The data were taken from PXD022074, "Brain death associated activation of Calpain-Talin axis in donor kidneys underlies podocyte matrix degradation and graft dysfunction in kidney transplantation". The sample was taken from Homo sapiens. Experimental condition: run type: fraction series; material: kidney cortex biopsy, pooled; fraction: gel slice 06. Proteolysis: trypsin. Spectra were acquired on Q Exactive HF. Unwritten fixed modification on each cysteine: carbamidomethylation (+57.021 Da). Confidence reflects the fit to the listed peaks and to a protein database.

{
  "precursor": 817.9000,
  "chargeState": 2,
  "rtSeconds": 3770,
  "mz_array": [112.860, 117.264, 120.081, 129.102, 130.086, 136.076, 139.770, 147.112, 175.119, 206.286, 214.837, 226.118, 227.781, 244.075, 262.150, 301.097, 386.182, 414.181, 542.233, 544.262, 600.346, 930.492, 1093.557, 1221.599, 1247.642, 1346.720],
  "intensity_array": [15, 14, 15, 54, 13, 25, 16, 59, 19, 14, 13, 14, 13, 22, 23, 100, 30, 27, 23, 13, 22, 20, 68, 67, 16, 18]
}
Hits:
- [Delta:H(2)C(2)]-CGGIQYLQNAIESR [fairly high]
Modifications: an acetaldehyde adduct on the N-terminus
Calculated monoisotopic mass: 1633.7882 Da
Error: -1.7 ppm
Cleavages seen: 7 of 13
Taxon: Homo sapiens
Peak annotations:
175.119: y1
262.150: y2
930.492: y8
1093.557: y9
1221.599: y10
244.075: b2
301.097: b3
414.181: b4
542.233: b5
386.182: a4
136.076: imm. Y